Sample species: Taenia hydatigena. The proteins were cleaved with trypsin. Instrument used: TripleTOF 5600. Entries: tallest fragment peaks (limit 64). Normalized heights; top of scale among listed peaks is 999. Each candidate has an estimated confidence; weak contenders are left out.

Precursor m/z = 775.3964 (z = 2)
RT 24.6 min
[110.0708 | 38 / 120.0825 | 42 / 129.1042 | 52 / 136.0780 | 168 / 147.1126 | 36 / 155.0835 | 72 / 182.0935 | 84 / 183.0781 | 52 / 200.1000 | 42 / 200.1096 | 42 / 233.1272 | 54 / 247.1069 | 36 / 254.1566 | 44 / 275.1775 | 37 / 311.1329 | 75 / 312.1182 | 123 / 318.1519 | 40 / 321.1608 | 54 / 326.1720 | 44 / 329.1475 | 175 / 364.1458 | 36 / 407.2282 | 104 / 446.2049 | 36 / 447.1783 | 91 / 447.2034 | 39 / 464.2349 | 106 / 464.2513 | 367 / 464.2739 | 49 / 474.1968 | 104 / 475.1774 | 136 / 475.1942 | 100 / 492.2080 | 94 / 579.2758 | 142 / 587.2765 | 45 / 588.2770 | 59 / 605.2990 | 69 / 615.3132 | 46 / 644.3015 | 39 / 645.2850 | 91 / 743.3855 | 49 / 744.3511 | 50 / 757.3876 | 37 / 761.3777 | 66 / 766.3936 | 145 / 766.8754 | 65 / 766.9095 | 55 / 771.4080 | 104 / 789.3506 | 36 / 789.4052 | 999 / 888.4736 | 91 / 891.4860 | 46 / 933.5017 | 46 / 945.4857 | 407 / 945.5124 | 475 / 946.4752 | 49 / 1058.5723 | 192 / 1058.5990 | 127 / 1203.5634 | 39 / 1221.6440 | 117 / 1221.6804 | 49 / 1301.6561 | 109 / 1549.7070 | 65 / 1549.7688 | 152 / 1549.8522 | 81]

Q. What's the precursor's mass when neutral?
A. 1548.778 Da, which is the difference m/z − 1.00728 multiplied by 2.

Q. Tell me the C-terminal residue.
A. Lysine, K.

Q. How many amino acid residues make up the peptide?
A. 14 amino acid residues.

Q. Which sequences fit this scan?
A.
  QAEYIGVPIDGPYK (near certain, 99%)

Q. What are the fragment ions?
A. imm Y 136.0780, y1 147.1126, b2-H2O 182.0935, b2-NH3 183.0781, b2 200.1000, b3-H2O 311.1329, b3-NH3 312.1182, internal-PID 326.1720, b3 329.1475, y3 407.2282, y4 464.2513, b4-H2O 474.1968, b4-NH3 475.1774, b4 492.2080, y5 579.2758, b5-H2O 587.2765, b5-NH3 588.2770, b5 605.2990, b6-H2O 644.3015, b6-NH3 645.2850, b7-H2O 743.3855, b7-NH3 744.3511, b7 761.3777, precursor-H2O^2 766.3936, precursor-NH3^2 766.8754, y7-H2O 771.4080, y7 789.4052, y8 888.4736, y9 945.5124, y10 1058.5990, y11 1221.6440

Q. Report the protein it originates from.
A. Adenosylhomocysteinase (TcWFU_010089, A0ABR4Q856, Taenia crassiceps), residues 1293 to 1306; the same sequence is also encoded elsewhere (other genes: 1).

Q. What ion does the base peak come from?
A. Identity of m/z 789.4052: y7 - the last 7 residues (PIDGPYK), charge 1+.

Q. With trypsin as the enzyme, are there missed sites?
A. None.

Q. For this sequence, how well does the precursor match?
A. The theoretical value, m/z 775.3985, yields a relative error of -2.7 ppm.